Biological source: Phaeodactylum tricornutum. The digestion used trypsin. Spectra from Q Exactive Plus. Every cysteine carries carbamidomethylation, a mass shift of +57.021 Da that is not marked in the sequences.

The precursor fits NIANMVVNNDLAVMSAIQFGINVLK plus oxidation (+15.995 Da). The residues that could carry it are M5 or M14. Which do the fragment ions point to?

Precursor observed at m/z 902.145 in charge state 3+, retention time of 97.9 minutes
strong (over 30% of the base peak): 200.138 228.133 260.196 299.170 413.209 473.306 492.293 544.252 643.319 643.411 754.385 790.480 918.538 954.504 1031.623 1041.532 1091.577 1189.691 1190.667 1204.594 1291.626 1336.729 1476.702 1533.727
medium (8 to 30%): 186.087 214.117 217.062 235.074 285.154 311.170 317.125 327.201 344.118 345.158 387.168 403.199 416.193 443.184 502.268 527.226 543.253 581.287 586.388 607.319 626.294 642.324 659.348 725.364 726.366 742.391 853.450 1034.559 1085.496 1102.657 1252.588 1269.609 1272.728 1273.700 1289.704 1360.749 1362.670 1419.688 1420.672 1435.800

The modification resides on M14; written in full, NIANMVVNNDLAVM(ox)SAIQFGINVLK. With the modification on M14 there is a fit to b5 at 544.252, b6 at 643.319 and y12 at 1336.729; with it on M5 there is not.

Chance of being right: 0.99
Assigned peaks: 200.138 (a2) | 228.133 (b2) | 643.411 (y6) | 790.480 (y7) | 918.538 (y8) | 1031.623 (y9) | 473.306 (y4) | 1189.691 (y11) | 544.252 (b5) | 643.319 (b6) | 1336.729 (y12) | 260.196 (y2) | 299.170 (b3) | 413.209 (b4) | 626.294 (b6-NH3) | 1085.496 (b10) | 1102.657 (y10) | 1272.728 (y12-CH4SO) | 742.391 (b7) | 443.184 (VNND internal) | 344.118 (NND internal) | 217.062 (M(ox)S-H2O internal) | 317.125 (ANM internal) | 285.154 (GIN internal) | 1269.609 (b12) | 235.074 (M(ox)S internal) | 1435.800 (y13) | 1252.588 (b12-NH3) | 186.087 (AN internal) | 214.117 (VN internal) | 416.193 (ANMV internal) | 725.364 (b7-NH3) | 345.158 (NMV internal) | 586.388 (y5) | 527.226 (b5-NH3)
Another precursor seems to contribute: VGLGGGASYSTVFDAFVR (2+), giving 327.201 (b4) | 492.293 (y4) | 607.319 (y5) | 754.385 (y6) | 853.450 (y7) | 954.504 (y8) | 1041.532 (y9) | 1204.594 (y10) | 1291.626 (y11) | 1362.670 (y12) | 1419.688 (y13) | 1476.702 (y14) | 1533.727 (y15)